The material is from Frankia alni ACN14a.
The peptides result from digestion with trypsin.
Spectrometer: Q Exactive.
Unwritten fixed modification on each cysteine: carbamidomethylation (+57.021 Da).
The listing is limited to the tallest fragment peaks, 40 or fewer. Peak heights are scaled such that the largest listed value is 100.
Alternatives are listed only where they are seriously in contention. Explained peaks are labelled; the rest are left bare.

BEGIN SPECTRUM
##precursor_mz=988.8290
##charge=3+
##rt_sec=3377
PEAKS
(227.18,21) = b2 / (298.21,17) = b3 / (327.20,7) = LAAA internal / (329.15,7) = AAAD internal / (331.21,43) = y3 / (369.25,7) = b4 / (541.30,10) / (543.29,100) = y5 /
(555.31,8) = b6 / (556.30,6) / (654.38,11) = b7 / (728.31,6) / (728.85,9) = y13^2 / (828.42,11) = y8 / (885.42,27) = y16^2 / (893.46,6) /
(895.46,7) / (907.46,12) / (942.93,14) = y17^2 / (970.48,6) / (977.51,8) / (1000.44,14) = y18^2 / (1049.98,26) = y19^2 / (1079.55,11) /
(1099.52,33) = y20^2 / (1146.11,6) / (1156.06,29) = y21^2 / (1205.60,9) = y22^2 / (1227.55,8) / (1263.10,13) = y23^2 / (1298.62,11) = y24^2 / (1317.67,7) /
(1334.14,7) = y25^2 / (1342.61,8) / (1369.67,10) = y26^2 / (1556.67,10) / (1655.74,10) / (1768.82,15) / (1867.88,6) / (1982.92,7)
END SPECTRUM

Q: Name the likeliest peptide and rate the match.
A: LLAAADVLVVDDTPDELDRDGLDPDGVR
Certainty: very high

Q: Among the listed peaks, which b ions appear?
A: b2, b3, b4, b6 and b7.

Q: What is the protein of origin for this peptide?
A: Formyl-CoA transferase (FRAAL3522, Q0RJZ5), residues 76 to 103.

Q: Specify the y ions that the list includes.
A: y3, y5, y8, y13, y16, y17, y18, y19, y20, y21, y22, y23, y24, y25 and y26.